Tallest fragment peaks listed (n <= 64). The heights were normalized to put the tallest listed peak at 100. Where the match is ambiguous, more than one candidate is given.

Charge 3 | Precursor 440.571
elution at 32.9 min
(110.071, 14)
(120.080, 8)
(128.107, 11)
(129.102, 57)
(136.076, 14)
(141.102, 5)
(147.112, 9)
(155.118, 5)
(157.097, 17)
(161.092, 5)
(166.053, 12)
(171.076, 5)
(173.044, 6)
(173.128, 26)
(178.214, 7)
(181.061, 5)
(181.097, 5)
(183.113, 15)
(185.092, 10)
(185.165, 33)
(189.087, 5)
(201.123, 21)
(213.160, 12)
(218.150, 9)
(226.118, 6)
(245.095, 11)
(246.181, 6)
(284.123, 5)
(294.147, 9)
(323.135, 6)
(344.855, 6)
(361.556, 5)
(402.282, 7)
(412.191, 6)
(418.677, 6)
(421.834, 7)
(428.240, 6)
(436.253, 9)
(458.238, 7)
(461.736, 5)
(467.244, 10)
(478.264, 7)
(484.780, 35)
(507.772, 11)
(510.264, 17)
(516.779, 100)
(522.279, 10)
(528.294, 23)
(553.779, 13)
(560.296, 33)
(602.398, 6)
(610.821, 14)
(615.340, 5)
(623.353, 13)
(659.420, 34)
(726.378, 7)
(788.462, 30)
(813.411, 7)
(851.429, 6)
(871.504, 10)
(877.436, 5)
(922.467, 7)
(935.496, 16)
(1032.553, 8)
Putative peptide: VTSPM(+15.99)EGTVRKV
Confidence: 99%
Mods: oxidation on M5 | Elemental formula: C55H98N16O19S | Protein match: Pyruvate carboxylase, mitochondrial (PC, P11498) | Protein positions: 1149-1160
Peak assignments:
y2	246.181
y3	402.282
y5	602.398
y6	659.420
y7	788.462
y8	935.496
y9	1032.553
y9++	516.779
y9+++	344.855
y10++	560.296
y11++	610.821
b2	201.123
y8-CH4SO	871.504
y9-CH4SO++	484.780
y9-H2O++	507.772
y10-CH4SO++	528.294
b2-H2O	183.113
a2	173.128

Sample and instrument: The sample comes from Homo sapiens. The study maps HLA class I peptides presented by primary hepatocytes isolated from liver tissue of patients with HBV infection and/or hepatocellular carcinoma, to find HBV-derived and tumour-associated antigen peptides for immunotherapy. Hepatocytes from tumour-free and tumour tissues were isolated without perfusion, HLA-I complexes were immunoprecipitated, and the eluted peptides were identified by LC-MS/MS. Sample conditions: extract: HLA-I bound peptides (immunoprecipitation). Sample preparation did not include digestion with a protease. Peptides were fragmented with HCD and the spectra were recorded on Orbitrap Fusion Lumos.